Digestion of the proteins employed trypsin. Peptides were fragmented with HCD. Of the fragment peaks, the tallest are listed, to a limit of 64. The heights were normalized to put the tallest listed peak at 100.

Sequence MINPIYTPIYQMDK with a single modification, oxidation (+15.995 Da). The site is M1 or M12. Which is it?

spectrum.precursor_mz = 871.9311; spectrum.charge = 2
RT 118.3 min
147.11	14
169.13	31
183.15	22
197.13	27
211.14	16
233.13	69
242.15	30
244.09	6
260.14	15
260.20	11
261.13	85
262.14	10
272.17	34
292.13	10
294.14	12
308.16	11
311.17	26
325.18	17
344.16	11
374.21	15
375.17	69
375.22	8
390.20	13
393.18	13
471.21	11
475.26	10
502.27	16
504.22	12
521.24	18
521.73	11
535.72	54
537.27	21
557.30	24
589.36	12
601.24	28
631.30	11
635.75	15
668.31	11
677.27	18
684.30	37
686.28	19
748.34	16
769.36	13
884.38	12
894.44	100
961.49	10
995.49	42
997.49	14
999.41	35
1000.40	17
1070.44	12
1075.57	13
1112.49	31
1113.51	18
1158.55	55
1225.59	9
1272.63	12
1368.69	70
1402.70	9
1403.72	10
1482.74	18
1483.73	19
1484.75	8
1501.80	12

The modification is located at M1, i.e. M[Oxidation]INPIYTPIYQMDK. When tested against b2+ at 261.13, y7+ at 894.44 and y11+ at 1368.69, the placement at M1 holds and the placement at M12 does not.

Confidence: secure, 99%
Peak identities: y1+ 147.11 | PI-CO internal 183.15 | b2-CH4SO+ 197.13 | PI internal 211.14 | a2+ 233.13 | b2+ 261.13 | y2+ 262.14 | YQ internal 292.13 | b3-CH4SO+ 311.17 | INP internal 325.18 | PIY internal 374.21 | b3+ 375.17 | y3+ 393.18 | PIYT internal 475.26 | PIYQ internal 502.27 | y4+ 521.24 | y5+ 684.30 | y7+ 894.44 | y8+ 995.49 | y9+ 1158.55 | y11+ 1368.69 | y12+ 1482.74